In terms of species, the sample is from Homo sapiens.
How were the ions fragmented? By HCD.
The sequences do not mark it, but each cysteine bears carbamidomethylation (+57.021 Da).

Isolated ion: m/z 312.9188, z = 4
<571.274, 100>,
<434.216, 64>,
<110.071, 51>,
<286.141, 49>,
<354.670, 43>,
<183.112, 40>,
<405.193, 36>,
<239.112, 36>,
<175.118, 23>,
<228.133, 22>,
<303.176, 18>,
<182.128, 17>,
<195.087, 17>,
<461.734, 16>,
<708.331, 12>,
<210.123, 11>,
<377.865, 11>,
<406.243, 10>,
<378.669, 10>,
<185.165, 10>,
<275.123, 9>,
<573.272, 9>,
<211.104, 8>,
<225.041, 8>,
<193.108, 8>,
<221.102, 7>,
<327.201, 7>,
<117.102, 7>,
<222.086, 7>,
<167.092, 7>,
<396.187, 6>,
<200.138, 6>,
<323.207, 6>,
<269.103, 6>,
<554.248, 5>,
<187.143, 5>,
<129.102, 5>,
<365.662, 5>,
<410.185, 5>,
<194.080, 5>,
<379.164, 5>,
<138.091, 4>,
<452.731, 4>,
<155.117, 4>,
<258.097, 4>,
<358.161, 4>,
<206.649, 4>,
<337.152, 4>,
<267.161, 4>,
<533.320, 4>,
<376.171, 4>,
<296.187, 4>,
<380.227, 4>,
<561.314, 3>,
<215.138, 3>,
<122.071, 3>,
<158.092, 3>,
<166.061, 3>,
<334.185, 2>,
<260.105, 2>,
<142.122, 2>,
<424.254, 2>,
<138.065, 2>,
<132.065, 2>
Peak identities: 110.071 [H immonium]; 158.092 [y1-NH3]; 175.118 [y1]; 187.143 [int(IT-CO)]; 200.138 [a2]; 210.123 [b2-H2O]; 211.104 [b2-NH3]; 215.138 [int(IT)]; 221.102 [int(TH-H2O)]; 228.133 [b2]; 239.112 [int(TH)]; 260.105 [int(MQ)]; 269.103 [int(HM)]; 275.123 [int(HH)]; 286.141 [y4++]; 303.176 [y2]; 327.201 [b3]; 354.670 [y5++]; 358.161 [int(THH-H2O)]; 376.171 [int(THH)]; 396.187 [y6-H2O++]; 405.193 [y6++]; 434.216 [y3]; 452.731 [y7-H2O++]; 461.734 [y7++]; 554.248 [y4-NH3]; 571.274 [y4]; 708.331 [y5]
Candidate: VQVITHHMQR
Confidence in the match: 99%
Modified residues: none
Precursor error: -7.7 ppm
Protein match: Actin-related protein 3 (ACTR3, P61158)
Taxon: Homo sapiens
Precursor neutral mass: 1247.646 Da